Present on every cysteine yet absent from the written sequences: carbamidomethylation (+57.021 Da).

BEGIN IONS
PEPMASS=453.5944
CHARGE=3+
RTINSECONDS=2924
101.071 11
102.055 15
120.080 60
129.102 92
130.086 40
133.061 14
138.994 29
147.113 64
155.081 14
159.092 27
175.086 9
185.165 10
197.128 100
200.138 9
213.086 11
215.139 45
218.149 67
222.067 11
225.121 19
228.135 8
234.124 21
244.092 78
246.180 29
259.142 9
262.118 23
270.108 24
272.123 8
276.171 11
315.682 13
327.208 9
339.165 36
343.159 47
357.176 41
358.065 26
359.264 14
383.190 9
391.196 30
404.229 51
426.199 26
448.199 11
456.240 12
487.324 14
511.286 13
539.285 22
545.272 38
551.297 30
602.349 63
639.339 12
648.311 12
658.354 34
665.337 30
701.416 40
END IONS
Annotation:
mz,ion
147.113,y1 +K
246.180,y2 +V
359.264,y3 +L
487.324,y4 +Q
602.349,y5 +D
701.416,y6 +V
276.171,b2 +FK
391.196,b3 +D
545.272,b5 +PG
658.354,b6 +L
129.102,y1-H2O
130.086,y1-NH3
259.142,b2-NH3
270.108,int. DPG
343.159,int. VDQ
357.176,int. DQL
383.190,int. DPGL
101.071,imm Q
120.080,imm F
What it could be:
1. FKDPGLVDQLVK: 0.99
Modified residues: none
Chemical formula: C63H103N15O18
Calculated mass: 1357.7606 Da
Precursor error: +0.6 ppm
Bonds covered: 9 of 11
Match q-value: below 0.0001

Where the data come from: Origin (species): Homo sapiens. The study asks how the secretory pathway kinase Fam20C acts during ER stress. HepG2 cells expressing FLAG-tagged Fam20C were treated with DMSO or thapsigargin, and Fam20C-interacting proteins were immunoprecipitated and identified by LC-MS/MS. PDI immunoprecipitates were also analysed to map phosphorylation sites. Experimental condition: strain: HepG2; material: cells; genotype: FLAG-tagged Fam20C overexpression; extract: anti-FLAG immunoprecipitation, in-gel digest. Protein cleavage by trypsin. For these measurements the instrument was Q Exactive and fragmentation was done by HCD.